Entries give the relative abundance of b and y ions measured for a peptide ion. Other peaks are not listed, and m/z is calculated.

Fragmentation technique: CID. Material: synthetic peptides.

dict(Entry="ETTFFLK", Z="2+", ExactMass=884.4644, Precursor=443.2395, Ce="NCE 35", peaks=[(147.113,12,"y1"),(231.098,2,"b2"),(260.197,46,"y2"),(328.194,11,"y5++"),(407.265,100,"y3"),(554.334,16,"y4"),(655.381,14,"y5"),(739.366,1,"b6")])

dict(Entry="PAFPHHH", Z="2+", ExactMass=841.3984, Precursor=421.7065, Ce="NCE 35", peaks=[(156.077,21,"y1"),(169.097,33,"b2"),(264.127,2,"y4++"),(275.642,1,"b5++"),(293.136,8,"y2"),(316.166,42,"b3"),(337.662,28,"y5++"),(344.172,100,"b6++"),(373.180,8,"y6++"),(413.218,84,"b4"),(430.195,10,"y3"),(527.247,98,"y4"),(550.277,12,"b5"),(674.316,47,"y5"),(687.336,35,"b6"),(745.353,7,"y6")])

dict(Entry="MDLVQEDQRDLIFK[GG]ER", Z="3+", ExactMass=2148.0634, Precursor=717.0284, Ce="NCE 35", peaks=[(247.075,10,"b2"),(304.162,5,"y2"),(347.188,9,"y4++"),(360.159,29,"b3"),(403.730,5,"y5++"),(459.227,12,"b4"),(460.272,4,"y6++"),(546.299,20,"y3"),(558.261,3,"b9++"),(587.286,5,"b5"),(595.836,8,"y8++"),(615.775,49,"b10++"),(659.865,52,"y9++"),(672.317,29,"b11++"),(693.368,91,"y4"),(728.859,7,"b12++"),(781.900,35,"y11++"),(802.393,3,"b13++"),(806.452,43,"y5"),(831.355,5,"b7"),(845.929,100,"y12++"),(895.463,88,"y13++"),(919.536,5,"y6"),(923.462,8,"b14++"),(952.005,28,"y14++"),(959.414,2,"b8"),(987.983,5,"b15++"),(1009.519,24,"y15++"),(1034.563,3,"y7"),(1230.542,4,"b10"),(1343.626,7,"b11"),(1456.710,3,"b12")])

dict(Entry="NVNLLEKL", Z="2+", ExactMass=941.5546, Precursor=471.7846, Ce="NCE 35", peaks=[(214.119,31,"b2"),(260.197,16,"y2"),(328.162,4,"b3"),(389.239,11,"y3"),(406.237,33,"b7++"),(414.763,8,"y7++"),(441.246,13,"b4"),(502.324,18,"y4"),(554.330,13,"b5"),(615.408,8,"y5"),(683.372,30,"b6"),(729.451,100,"y6"),(811.467,27,"b7"),(828.519,1,"y7")])

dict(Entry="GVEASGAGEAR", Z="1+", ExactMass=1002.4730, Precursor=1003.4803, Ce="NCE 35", peaks=[(357.177,1,"b4"),(432.220,2,"y4"),(503.257,2,"y5"),(560.279,5,"y6"),(572.267,2,"b7"),(629.289,3,"b8"),(647.311,4,"y7"),(718.348,100,"y8"),(758.332,3,"b9"),(829.369,3,"b10"),(847.390,4,"y9"),(946.459,2,"y10")])

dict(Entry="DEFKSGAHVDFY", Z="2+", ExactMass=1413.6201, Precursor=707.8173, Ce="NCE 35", peaks=[(245.077,18,"b2"),(329.150,25,"y2"),(392.145,10,"b3"),(436.698,20,"b8++"),(444.177,5,"y3"),(486.233,17,"b9++"),(512.248,3,"y9++"),(520.240,5,"b4"),(543.245,4,"y4"),(543.746,100,"b10++"),(585.783,84,"y10++"),(607.272,7,"b5"),(617.280,91,"b11++"),(650.304,16,"y11++"),(664.294,5,"b6"),(680.304,22,"y5"),(735.331,9,"b7"),(751.341,5,"y6"),(808.362,13,"y7"),(872.390,36,"b8"),(895.394,55,"y8"),(971.458,61,"b9"),(1023.489,22,"y9"),(1086.485,42,"b10"),(1170.558,11,"y10"),(1233.553,2,"b11")])

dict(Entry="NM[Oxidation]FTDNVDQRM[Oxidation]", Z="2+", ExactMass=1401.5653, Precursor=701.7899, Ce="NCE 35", peaks=[(262.086,32,"b2"),(322.154,29,"y2"),(409.154,19,"b3"),(447.193,1,"y7++"),(450.213,61,"y3"),(510.202,21,"b4"),(565.240,100,"y4"),(571.251,7,"y9++"),(619.267,24,"b10++"),(625.229,21,"b5"),(644.768,16,"y10++"),(664.308,25,"y5"),(739.272,8,"b6"),(778.351,38,"y6"),(838.340,32,"b7"),(893.378,41,"y7"),(953.367,31,"b8"),(994.426,50,"y8"),(1081.426,11,"b9"),(1141.494,65,"y9"),(1237.527,9,"b10")])

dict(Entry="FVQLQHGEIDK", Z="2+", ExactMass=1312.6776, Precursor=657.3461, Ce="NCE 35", peaks=[(247.144,10,"b2"),(262.140,13,"y2"),(375.203,54,"b3"),(470.238,4,"b8++"),(488.287,11,"b4"),(504.266,8,"y4"),(526.780,20,"b9++"),(534.278,44,"y9++"),(561.288,45,"y5"),(583.812,28,"y10++"),(616.345,15,"b5"),(698.347,69,"y6"),(753.404,24,"b6"),(810.426,12,"b7"),(826.405,35,"y7"),(939.468,100,"b8"),(1052.552,34,"b9"),(1067.548,38,"y9"),(1167.579,36,"b10")])

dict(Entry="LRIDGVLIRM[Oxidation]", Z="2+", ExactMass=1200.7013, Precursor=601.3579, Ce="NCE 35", peaks=[(270.192,7,"b2"),(322.154,1,"y2"),(352.710,3,"y6++"),(383.277,5,"b3"),(384.242,2,"b7++"),(410.223,2,"y7++"),(435.238,3,"y3"),(498.303,100,"b4"),(518.835,57,"b9++"),(544.816,7,"y9++"),(548.323,7,"y4"),(555.325,3,"b5"),(647.391,2,"y5"),(654.393,5,"b6"),(704.412,62,"y6"),(767.477,9,"b7"),(819.439,8,"y7"),(880.561,11,"b8"),(932.523,9,"y8"),(1036.663,13,"b9")])

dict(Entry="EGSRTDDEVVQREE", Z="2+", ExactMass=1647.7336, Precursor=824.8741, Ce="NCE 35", peaks=[(430.204,3,"b4"),(433.204,3,"y3"),(531.252,1,"b5"),(544.746,4,"b10++"),(561.263,6,"y4"),(608.776,2,"b11++"),(646.279,33,"b6"),(660.331,8,"y5"),(686.826,19,"b12++"),(688.326,3,"y11++"),(731.842,2,"y12++"),(751.348,43,"b13++"),(759.400,18,"y6"),(760.353,45,"y13++"),(761.306,100,"b7"),(888.442,71,"y7"),(890.349,11,"b8"),(989.417,6,"b9"),(1003.469,43,"y8"),(1088.485,9,"b10"),(1118.496,4,"y9"),(1216.544,3,"b11"),(1219.544,7,"y10")])

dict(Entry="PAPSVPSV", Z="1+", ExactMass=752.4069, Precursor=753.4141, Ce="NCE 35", peaks=[(266.150,33,"b3"),(302.171,23,"y3"),(353.182,6,"b4"),(401.239,3,"y4"),(452.250,100,"b5"),(549.303,5,"b6"),(585.324,88,"y6"),(636.335,6,"b7"),(656.361,3,"y7")])